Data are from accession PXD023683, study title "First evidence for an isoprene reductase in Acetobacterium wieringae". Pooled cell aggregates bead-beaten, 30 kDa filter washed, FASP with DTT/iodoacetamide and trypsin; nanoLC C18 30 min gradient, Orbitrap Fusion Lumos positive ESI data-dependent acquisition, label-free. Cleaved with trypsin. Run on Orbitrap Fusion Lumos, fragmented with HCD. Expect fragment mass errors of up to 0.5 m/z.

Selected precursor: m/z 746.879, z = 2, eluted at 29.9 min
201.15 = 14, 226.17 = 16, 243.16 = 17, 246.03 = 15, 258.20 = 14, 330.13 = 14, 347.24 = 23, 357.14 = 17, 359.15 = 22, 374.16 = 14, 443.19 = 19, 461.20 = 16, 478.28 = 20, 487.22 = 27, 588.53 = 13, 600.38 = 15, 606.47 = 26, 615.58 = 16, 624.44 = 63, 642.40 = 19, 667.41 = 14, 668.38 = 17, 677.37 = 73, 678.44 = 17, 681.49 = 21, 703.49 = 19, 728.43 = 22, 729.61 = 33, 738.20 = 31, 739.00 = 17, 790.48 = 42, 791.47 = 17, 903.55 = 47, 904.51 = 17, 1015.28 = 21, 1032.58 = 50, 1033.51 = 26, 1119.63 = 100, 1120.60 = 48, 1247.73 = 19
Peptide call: MNKSELIAQMAEK
Probability correct: 99%
Other candidates: none
Theoretical neutral mass: 1491.7425 Da
Cleavages seen: 10 of 12
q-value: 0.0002
Residues whose order the peaks leave open: A11-K13
Fragment matches:
201.15 = 14 ?, 226.17 = 16 ?, 243.16 = 17 ?, 246.03 = 15 b2, 258.20 = 14 y2-H2O, 330.13 = 14 y3-NH3 or y6-H2O++, 347.24 = 23 y3, 357.14 = 17 b3-NH3, 359.15 = 22 ?, 374.16 = 14 b3, 443.19 = 19 b4-H2O, 461.20 = 16 b4, 478.28 = 20 y4, 487.22 = 27 ?, 588.53 = 13 ?, 600.38 = 15 ?, 606.47 = 26 y5, 615.58 = 16 y11-H2O++, 624.44 = 63 y11++, 642.40 = 19 ?, 667.41 = 14 ?, 668.38 = 17 ?, 677.37 = 73 y6, 678.44 = 17 y6 iso1, 681.49 = 21 y12++, 703.49 = 19 b6, 728.43 = 22 ?, 729.61 = 33 ?, 738.20 = 31 p-H2O++, 739.00 = 17 ?, 790.48 = 42 y7, 791.47 = 17 y7 iso1, 903.55 = 47 y8, 904.51 = 17 y8 iso1, 1015.28 = 21 ?, 1032.58 = 50 y9, 1033.51 = 26 y9 iso1, 1119.63 = 100 y10, 1120.60 = 48 y10 iso1, 1247.73 = 19 y11